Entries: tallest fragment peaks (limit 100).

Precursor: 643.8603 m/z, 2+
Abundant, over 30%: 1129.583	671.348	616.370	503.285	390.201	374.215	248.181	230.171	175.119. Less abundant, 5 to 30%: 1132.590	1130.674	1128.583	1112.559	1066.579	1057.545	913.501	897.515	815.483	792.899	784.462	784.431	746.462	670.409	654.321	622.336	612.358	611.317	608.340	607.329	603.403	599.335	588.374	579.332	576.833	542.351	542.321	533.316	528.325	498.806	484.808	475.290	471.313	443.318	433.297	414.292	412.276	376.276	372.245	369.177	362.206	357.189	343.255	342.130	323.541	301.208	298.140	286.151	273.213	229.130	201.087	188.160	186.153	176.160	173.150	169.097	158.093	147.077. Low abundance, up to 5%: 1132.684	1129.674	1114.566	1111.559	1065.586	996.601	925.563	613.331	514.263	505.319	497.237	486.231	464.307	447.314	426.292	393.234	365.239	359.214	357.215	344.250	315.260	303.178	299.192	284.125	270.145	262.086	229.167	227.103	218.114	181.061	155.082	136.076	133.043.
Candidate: (+229.16)-C(+57.02)LLPAEAGAR, confident, 99%
Formula: C52[13C]4H96N15[15N]O16S
Monoisotopic mass: 1285.7015 Da
Mass error: +3.5 ppm
Intensity explained: 46%
Bonds covered: 7 of 9
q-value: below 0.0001
From protein: Guanine nucleotide-binding protein subunit alpha-12 (Gna12, P27600)
Protein's organism: Mus musculus
Precursor neutral mass: 1285.706 Da
Order not shown by the fragments: P4-A5, G8-A9
Fragment assignments:
mz,ion
133.043,imm. C(cam)
158.093,y1-NH3
175.119,y1
229.130,y2-NH3
230.171,intact tag
286.151,y3-NH3
298.140,int(PAE)
303.178,y3
357.189,y4-NH3
362.206,a1
369.177,int(PAEA)
374.215,y4
390.201,b1
475.290,a2
486.231,y5-NH3
497.237,int(PAEAGA)
503.285,b2
588.374,a3
616.370,b3
654.321,y7-NH3
671.348,y7
784.431,y8
784.462,b5
897.515,y9
913.501,b6

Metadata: The specimen is from Mus musculus. Digestion enzyme: trypsin. The spectra were recorded on Orbitrap Fusion Lumos.